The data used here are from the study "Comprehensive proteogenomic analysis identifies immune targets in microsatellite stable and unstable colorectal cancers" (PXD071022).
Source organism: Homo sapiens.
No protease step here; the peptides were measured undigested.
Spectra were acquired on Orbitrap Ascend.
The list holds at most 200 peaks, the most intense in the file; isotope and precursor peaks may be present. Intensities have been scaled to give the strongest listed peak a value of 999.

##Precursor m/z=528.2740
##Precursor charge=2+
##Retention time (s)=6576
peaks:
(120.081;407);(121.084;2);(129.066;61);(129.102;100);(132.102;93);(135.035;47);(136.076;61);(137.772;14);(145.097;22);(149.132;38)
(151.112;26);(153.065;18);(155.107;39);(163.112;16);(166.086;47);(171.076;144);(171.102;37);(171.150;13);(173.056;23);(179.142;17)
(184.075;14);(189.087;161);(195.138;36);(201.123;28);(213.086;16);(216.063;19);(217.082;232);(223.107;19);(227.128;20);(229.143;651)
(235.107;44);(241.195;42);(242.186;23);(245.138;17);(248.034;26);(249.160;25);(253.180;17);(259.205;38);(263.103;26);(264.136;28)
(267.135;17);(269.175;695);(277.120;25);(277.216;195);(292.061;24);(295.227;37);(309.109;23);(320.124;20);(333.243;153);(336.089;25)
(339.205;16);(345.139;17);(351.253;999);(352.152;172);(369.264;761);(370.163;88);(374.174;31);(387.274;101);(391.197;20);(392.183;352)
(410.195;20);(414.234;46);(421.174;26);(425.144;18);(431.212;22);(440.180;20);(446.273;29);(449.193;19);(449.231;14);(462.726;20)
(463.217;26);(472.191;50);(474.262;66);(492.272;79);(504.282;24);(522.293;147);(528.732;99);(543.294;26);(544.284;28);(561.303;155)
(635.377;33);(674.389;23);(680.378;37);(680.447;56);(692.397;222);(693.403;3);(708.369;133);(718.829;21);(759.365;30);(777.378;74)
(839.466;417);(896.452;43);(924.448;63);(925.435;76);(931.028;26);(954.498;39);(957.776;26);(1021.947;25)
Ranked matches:
1) TDFGLKDFL - 99%
Monoisotopic mass: 1054.5335 Da | Mass error: -0.1 ppm | Backbone bonds with an ion: 7 of 8 | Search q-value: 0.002 | Protein's organism: Homo sapiens | Observed mass: 1054.533 Da
Peaks accounted for: 132.102 (y(1)) | 522.293 (y(4)) | 635.377 (y(5)) | 692.397 (y(6)) | 839.466 (y(7)) | 954.498 (y(8)) | 217.082 (b(2)) | 421.174 (b(4)) | 777.378 (b(7)) | 924.448 (b(8)) | 462.726 (b(8)^2+) | 504.282 (y(4)-H2O) | 674.389 (y(6)-H2O) | 759.365 (b(7)-H2O) | 189.087 (a(2)) | 896.452 (a(8)) | 320.124 (int. DFG) | 391.197 (int. KDF) | 414.234 (int. GLKD) | 120.081 (imm F) | 121.084 (imm F 13C) | 693.403 (y(6) 13C)